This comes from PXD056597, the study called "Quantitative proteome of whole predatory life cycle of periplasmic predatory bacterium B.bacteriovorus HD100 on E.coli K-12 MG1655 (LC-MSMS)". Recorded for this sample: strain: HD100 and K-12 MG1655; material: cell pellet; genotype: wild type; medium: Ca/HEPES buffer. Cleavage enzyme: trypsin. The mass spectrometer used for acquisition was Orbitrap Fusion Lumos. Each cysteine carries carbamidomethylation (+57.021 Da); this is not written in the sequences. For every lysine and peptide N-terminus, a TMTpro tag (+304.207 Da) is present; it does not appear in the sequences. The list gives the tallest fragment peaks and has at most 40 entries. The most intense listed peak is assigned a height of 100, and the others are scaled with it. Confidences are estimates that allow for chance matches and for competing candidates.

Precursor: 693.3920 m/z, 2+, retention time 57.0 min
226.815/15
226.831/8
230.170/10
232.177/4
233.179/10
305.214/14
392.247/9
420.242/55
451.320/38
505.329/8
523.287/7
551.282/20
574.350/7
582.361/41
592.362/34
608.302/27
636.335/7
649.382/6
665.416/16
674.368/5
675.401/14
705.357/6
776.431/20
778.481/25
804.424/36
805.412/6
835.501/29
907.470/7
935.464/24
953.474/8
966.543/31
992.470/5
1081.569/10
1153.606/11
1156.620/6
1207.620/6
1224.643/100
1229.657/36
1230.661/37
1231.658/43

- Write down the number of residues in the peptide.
  The peptide has 7 residues.

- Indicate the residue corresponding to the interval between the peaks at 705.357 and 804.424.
  The residue matching the gap of 99.067 is valine (V), residue mass 99.068.

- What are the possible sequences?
    DMGPVMK, 99%

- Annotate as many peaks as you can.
  y1: 451.32
y2: 582.36
y4: 778.48
y5: 835.50
y6: 966.54
b1: 420.24
b2: 551.28
b3: 608.30
b4: 705.36
b5: 804.42
b6: 935.46
a1: 392.25
a2: 523.29
a5: 776.43
a6: 907.47
cleaved tag: 305.21